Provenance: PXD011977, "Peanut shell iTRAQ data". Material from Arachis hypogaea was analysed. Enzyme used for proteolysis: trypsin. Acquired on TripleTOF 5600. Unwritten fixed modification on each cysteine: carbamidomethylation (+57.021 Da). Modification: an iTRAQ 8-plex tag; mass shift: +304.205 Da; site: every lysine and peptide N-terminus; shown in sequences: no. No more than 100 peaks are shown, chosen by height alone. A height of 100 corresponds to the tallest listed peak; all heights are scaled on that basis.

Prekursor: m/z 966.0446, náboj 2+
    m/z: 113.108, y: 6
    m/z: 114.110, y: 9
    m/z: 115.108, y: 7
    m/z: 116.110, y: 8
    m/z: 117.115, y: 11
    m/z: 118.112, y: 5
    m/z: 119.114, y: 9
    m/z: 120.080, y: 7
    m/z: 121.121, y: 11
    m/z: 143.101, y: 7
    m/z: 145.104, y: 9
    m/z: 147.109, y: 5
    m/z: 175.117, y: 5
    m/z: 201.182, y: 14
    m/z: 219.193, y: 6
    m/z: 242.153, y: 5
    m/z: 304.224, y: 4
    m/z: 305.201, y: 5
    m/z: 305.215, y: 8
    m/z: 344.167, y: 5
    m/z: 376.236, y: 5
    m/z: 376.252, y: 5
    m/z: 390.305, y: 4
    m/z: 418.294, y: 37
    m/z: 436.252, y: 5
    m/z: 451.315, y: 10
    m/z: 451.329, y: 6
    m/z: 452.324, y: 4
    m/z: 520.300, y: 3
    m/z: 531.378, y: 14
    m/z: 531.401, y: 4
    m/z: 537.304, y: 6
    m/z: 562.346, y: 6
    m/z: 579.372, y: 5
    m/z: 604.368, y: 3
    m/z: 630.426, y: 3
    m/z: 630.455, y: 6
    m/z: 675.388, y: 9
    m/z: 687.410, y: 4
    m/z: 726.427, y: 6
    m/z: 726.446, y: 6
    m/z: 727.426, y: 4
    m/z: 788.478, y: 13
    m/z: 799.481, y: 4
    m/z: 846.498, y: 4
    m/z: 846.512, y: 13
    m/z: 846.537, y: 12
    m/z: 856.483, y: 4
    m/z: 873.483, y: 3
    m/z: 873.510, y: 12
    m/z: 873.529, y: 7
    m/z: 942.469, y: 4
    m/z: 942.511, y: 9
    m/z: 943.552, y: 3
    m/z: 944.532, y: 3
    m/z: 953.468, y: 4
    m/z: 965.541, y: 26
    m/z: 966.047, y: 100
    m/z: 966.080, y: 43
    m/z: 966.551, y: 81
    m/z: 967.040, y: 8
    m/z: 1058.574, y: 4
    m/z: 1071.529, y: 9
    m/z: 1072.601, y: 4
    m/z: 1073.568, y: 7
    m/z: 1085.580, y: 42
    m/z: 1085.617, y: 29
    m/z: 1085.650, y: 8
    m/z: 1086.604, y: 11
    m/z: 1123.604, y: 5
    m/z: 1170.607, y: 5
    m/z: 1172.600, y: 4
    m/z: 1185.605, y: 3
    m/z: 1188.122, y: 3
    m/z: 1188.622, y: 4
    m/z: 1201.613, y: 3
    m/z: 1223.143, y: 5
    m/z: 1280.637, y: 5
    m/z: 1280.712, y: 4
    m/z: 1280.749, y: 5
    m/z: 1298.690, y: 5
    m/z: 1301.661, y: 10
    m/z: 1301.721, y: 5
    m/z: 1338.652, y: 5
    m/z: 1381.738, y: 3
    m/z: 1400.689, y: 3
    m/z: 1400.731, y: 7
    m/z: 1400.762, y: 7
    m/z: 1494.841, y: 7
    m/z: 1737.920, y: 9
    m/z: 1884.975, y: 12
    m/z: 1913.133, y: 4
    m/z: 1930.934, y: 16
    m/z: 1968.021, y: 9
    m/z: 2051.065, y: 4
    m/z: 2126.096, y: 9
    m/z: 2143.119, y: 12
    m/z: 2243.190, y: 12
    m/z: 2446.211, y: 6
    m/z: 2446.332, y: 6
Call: IIVTDPDSVLNALTR (firm)
Bonds covered: 7 of 14
Observed mass: 1930.075 Da
Order taken from the database: T4-D5, P6-D7, S8-V9, L10-T14
Annotation:
- 175.117: y1
- 687.410: y6
- 873.510: y8
- 1085.580: y10
- 1301.661: y12
- 1400.731: y13
- 418.294: b1
- 531.378: b2
- 846.512: b5
- 856.483: y8-NH3
- 390.305: a1
- 966.047: p 2+
- 305.215: cleaved tag
- 113.108: tag reporter
- 114.110: tag reporter
- 115.108: tag reporter
- 116.110: tag reporter
- 117.115: tag reporter
- 118.112: tag reporter
- 119.114: tag reporter
- 121.121: tag reporter
- 966.551: p 2+ isotope
- 967.040: p 2+ 2nd isotope